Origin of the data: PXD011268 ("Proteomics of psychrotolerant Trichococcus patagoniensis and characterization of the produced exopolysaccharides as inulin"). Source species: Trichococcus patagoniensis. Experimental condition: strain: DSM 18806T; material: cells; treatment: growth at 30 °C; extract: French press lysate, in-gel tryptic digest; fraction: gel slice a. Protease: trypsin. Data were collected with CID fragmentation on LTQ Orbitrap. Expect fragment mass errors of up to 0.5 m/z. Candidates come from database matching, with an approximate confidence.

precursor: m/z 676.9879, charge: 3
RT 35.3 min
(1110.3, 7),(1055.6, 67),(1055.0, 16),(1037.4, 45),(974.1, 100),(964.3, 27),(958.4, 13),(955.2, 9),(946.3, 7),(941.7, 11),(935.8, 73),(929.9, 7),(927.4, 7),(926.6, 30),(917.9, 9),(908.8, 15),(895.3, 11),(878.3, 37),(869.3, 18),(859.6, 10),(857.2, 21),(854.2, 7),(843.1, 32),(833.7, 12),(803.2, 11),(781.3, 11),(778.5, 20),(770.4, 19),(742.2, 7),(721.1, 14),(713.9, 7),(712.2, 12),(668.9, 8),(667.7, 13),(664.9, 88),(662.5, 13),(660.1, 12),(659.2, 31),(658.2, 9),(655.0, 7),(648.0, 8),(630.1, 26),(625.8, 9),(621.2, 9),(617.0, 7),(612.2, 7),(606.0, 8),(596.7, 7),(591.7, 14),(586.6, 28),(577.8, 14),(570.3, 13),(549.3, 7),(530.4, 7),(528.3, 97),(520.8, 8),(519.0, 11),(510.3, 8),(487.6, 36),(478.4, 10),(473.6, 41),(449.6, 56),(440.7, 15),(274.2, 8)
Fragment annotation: 570.3 = y4, 770.4 = y6 +TV, 857.2 = y7 +S, 958.4 = y8 +T, 1055.6 = y9 +P, 528.3 = y9++, 778.5 = y13++, 878.3 = y15++ +AE, 935.8 = y16++ +D, 964.3 = y17++ +G, 742.2 = b7, 974.1 = b9 +TM, 487.6 = b9++, 586.6 = b11++ +PT, 630.1 = b12++ +S, 941.7 = b17++, 577.8 = b11-H2O++, 621.2 = b12-H2O++, 721.1 = b14-H2O++, 843.1 = b8 or y14++
Top hit: TGDAEMHTMPTSTVFYLK
Reliability: confident, 99%
Molecular formula: C89H137N21O29S2; Monoisotopic mass: 2027.9332 Da; Intensity explained: 50%; Backbone bonds with an ion: 11 of 17; Source protein: Oligopeptide transport system substrate-binding protein (C8U37_10833, A0A2T5IKW5); Position in protein: 288-305; Protein's organism: Trichococcus patagoniensis; Observed mass: 2027.942 Da; Residues the ladder does not order: A4-E5, M6-H7, T8-M9, T13-V14, F15-L17